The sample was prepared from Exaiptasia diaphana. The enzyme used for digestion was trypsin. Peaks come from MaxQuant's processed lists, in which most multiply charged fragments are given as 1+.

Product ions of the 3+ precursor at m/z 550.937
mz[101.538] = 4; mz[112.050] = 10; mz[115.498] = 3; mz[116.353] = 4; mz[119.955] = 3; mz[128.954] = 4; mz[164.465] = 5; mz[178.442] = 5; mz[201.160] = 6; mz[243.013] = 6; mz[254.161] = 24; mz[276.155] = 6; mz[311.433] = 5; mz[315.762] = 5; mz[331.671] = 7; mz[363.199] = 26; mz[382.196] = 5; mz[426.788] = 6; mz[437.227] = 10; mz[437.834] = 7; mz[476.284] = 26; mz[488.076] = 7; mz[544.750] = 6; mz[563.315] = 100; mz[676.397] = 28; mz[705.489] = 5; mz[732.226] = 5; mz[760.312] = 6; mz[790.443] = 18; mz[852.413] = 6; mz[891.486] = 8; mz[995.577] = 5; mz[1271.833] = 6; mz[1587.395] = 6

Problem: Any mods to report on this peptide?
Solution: Yes, it carries phosphorylation on S4.

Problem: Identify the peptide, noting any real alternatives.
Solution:
* RPNS(+79.97)PQTNLSISTR - secure, 99%

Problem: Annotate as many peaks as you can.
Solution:
  563.315 y(5)
  676.397 y(6)
  363.199 y(3)
  476.284 y(4)
  254.161 b(2)
  790.443 y(7)
  437.227 b(4)-H3PO4
  891.486 y(8)
  331.671 b(6)-H3PO4 2+
  760.312 b(6)
  544.750 b(9) 2+
  382.196 b(7)-H3PO4 2+

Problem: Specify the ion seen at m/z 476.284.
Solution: m/z 476.284 is identified as y(4), representing the last 4 residues (ISTR), charge 1+.

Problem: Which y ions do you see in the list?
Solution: y3, y4, y5, y6, y7 and y8.

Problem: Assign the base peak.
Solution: Ion: y(5). m/z: 563.315. Corresponds to the last 5 residues (SISTR), charge 1+.